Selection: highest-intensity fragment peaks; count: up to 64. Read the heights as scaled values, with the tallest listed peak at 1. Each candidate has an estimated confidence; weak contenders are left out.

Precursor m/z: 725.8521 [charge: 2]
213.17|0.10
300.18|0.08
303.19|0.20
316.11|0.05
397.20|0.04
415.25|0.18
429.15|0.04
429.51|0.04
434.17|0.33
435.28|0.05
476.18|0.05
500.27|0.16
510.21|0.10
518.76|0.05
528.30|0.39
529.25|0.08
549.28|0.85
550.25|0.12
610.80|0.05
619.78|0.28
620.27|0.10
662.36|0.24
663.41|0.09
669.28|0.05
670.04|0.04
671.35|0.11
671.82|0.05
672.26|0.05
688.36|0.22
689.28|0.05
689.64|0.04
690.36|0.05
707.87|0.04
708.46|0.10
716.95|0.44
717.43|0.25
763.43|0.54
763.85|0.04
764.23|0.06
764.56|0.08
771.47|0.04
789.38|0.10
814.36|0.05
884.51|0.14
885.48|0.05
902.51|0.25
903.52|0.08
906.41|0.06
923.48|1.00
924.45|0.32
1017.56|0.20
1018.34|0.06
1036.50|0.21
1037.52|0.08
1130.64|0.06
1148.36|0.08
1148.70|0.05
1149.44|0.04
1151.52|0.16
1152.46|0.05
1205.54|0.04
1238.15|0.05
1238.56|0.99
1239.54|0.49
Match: IVSDLC[+57.0215]TIDMGAR
Probability: 0.99
Modifications: carbamidomethylation on C6
Chemical formula: C59H103N17O21S2
Calculated monoisotopic mass: 1449.6956 Da
Mass error: -4.1 ppm
Share of listed intensity explained: 85%
Bonds covered: 11 of 12
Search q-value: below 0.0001
Protein: Protein kinase domain-containing protein (AB1Y20_012103, A0AB34IQ98)
Taxon: Prymnesium parvum
Observed mass: 1449.690 Da
Peak assignments: b2+ 213.17, b3+ 300.18, y3+ 303.19, b4-H2O+ 397.20, b4+ 415.25, y4+ 434.17, y4+ isotope 435.28, a5+ 500.27, y9++ 518.76, b5+ 528.30, b5+ isotope 529.25, y5+ 549.28, y5+ isotope 550.25, y11++ 619.78, y6+ 662.36, y6+ isotope 663.41, y12++ 669.28, b6-NH3+ 671.35, b6+ 688.36, b6+ isotope 689.28, prec-H2O++ 716.95, y7+ 763.43, b7-H2O+ 771.47, b7+ 789.38, b8-H2O+ 884.51, b8+ 902.51, b8+ isotope 903.52, y8-NH3+ 906.41, y8+ 923.48, y8+ isotope 924.45, b9+ 1017.56, y9+ 1036.50, y9+ isotope 1037.52, b10-H2O+ 1130.64, b10+ 1148.70, y10+ 1151.52, y10+ isotope 1152.46, b11+ 1205.54, y11+ 1238.56, y11+ isotope 1239.54

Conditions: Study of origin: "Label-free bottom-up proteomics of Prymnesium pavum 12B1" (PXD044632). Organism(s): Prymnesium parvum. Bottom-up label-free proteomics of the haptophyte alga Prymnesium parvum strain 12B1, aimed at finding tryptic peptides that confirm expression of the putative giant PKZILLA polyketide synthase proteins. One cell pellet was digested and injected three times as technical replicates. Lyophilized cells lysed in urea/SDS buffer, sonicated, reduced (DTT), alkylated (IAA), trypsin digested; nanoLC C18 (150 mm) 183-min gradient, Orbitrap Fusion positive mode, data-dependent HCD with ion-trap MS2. Proteins were proteolysed with trypsin. The spectra come from Orbitrap Fusion, and fragmentation was by CID. MS2 resolution: low (0.5 m/z tolerance).